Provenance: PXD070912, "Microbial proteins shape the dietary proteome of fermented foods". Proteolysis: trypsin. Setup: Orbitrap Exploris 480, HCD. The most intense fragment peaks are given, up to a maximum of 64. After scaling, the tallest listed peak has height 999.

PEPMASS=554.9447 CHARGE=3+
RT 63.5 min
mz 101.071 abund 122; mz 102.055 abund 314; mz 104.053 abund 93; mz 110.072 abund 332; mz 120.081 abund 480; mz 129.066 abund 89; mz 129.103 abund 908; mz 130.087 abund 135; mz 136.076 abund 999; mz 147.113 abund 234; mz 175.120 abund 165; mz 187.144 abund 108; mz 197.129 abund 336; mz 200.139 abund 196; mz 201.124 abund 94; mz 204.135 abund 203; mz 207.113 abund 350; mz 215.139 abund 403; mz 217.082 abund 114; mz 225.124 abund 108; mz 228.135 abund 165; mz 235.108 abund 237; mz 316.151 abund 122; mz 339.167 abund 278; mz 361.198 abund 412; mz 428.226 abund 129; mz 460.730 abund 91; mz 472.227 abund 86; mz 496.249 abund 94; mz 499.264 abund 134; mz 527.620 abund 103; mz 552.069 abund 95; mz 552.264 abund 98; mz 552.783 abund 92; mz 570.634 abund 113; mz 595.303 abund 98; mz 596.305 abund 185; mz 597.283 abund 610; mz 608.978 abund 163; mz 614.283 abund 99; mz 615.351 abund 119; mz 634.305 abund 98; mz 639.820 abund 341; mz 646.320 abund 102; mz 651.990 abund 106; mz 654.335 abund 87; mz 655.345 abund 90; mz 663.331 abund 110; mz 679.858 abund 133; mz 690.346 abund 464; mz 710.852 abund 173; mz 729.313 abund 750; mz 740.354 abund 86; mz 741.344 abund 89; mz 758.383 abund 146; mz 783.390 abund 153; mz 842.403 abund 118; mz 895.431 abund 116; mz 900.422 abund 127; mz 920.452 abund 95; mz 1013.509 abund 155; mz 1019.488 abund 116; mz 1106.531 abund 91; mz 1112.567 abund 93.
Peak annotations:
- a1, 102.055
- imm. H, 110.072
- y1-H2O, 129.103
- y1-NH3, 130.087
- imm. Y, 136.076
- y1, 147.113
- y2, 204.135
- a2, 215.139
- b2-H2O, 225.124
- b3-H2O, 339.167
- y5, 595.303
- y10²⁺, 597.283
- b11-H2O²⁺, 639.820
- b6, 654.335
- y12²⁺, 710.852
- y6-H2O, 740.354
- y6-NH3, 741.344
- y6, 758.383
- y7, 895.431
- y9, 1106.531
Possible identities:
1. ELNLSPNHYDLYGK, 0.99
Mods: none
Molecular formula: C75H111N19O24
Mass error: +4.4 ppm
Bond coverage: 9 of 13
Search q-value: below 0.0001
Neutral mass: 1661.812 Da
Order not shown by the fragments: E1-L2, N3-L4, D10-Y12